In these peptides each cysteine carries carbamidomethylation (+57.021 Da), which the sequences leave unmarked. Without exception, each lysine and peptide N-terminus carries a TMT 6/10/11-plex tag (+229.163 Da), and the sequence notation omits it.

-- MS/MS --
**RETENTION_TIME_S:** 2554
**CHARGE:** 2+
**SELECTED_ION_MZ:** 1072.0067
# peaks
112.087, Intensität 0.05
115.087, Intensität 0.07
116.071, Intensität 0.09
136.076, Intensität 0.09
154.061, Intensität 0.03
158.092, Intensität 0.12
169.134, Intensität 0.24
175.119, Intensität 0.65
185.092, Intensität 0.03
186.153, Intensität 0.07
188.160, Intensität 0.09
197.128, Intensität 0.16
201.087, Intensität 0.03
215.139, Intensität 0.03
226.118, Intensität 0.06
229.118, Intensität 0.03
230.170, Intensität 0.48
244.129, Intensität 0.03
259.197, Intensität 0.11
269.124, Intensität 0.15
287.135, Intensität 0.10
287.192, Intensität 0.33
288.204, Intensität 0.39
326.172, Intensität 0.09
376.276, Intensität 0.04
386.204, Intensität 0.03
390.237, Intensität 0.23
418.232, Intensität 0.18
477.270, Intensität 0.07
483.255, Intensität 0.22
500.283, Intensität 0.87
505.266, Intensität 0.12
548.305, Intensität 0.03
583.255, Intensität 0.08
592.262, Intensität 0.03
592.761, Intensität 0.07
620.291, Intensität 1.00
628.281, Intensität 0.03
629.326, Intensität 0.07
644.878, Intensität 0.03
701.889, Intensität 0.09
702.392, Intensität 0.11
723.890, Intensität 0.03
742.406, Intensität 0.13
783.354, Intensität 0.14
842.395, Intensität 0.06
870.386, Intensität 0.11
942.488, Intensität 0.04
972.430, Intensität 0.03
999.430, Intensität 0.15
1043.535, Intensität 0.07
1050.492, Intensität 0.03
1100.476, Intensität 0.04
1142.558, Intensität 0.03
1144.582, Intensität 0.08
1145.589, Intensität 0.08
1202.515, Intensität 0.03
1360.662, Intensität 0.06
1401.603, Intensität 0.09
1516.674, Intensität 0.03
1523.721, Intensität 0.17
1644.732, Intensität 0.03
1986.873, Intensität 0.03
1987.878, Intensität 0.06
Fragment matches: 175.12 -> y1 +R, 500.28 -> y4 +PVE, 629.33 -> y5 +E, 742.41 -> y6 +I, 942.49 -> y8 +AE, 1043.54 -> y9 +T, 1144.58 -> y10 +T, 1360.66 -> y12 +SE, 1523.72 -> y13 +Y, 287.19 -> b1 +G, 418.23 -> b2 +M, 505.27 -> b3 +S, 620.29 -> b4 +D, 783.35 -> b5 +Y, 870.39 -> b6 +S, 999.43 -> b7 +E, 1100.48 -> b8 +T, 1401.60 -> b11 +TAE, 158.09 -> y1-NH3, 287.14 -> y2-NH3, 386.20 -> y3-NH3, 483.26 -> y4-NH3, 259.20 -> a1, 390.24 -> a2, 477.27 -> a3, 842.40 -> a6, 169.13 -> int(PV-CO), 197.13 -> int(PV), 201.09 -> int(AE), 229.12 -> int(VE), 326.17 -> int(EPV), 112.09 -> imm. R-NH3, 136.08 -> imm. Y, 230.17 -> intact tag, 1145.59 -> y10 M+1
Candidates, best first:
  GMSDYSETTAEIEPVER [very strong, 99%]
Modifications: only the fixed ones; Theoretical neutral mass: 2141.9990 Da; Explained intensity: 78%; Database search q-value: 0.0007; Precursor neutral mass: 2141.999 Da

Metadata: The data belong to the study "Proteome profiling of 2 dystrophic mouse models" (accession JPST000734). Species: Mus musculus. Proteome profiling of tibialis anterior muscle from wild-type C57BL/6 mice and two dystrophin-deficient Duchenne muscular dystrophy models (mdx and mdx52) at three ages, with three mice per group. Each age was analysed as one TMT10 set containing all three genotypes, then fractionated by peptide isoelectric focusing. Proteolytic enzyme: trypsin. Acquired on Q Exactive with HCD.